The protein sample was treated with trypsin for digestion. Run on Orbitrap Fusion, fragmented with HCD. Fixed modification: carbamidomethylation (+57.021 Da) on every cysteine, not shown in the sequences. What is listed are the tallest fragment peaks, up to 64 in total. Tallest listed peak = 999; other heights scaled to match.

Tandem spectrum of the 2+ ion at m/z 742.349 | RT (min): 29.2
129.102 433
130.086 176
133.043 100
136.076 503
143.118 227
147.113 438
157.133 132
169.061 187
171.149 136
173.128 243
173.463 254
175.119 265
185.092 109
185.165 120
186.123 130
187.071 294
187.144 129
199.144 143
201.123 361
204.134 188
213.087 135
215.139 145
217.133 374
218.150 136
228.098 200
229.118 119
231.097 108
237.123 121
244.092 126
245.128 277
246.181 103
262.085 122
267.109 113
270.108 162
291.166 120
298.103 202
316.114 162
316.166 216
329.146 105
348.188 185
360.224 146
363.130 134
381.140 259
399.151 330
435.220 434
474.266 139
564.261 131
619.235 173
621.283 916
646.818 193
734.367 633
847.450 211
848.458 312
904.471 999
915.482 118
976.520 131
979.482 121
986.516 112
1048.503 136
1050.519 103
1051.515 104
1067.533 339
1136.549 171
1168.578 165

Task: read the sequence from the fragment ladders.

Precursor neutral mass is 1482.683 Da (m/z 742.349, charge state 2+).

Series: y; read from: C-terminus; start: water plus a proton (19.018):
y1 147.113: +128.095 = K
y2 204.134: +57.021 = G
y3 291.166: +87.032 = S
y4 348.188: +57.022 = G
y5 435.220: +87.032 = S
y6 564.261: +129.041 = E
y7 621.283: +57.022 = G
y8 734.367: +113.084 = L/I
y9 847.450: +113.083 = L/I
y10 904.471: +57.021 = G
y11 1067.533: +163.062 = Y
y12 1168.578: +101.045 = T
Step from the last y ion to MH+: 315.11 = tentatively E + W, order unknown

Take a proton (1.007) as the start and read the b series from the N-terminus:
b(n) 187.071: +186.064 = tentatively W, or A + D, or E + G, order unknown
b(n) 316.114: +129.043 = E

Together the steps give (186.064 Da)ETYGLLGESGSGK, with each open stretch written as its mass. L stands for leucine or isoleucine, which have the same mass.

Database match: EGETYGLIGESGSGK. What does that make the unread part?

186.064 Da is EG, whose residues add up to 186.064.
The peptide's calculated mass is 1482.684 Da.

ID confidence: 99%
Peak annotations: y1-H2O (129.102), y1-NH3 (130.086), immonium Y (136.076), y1 (147.113), b2-H2O (169.061), y2-H2O (186.123), b2 (187.071), y2 (204.134), ET-H2O internal (213.087), ET internal (231.097), y3 (291.166), b3-H2O (298.103), b3 (316.114), y4 (348.188), b4-H2O (399.151), y5 (435.220), y6 (564.261), b6-H2O (619.235), y7 (621.283), y8 (734.367), y9 (847.450), y10 (904.471), y11 (1067.533), y12 (1168.578)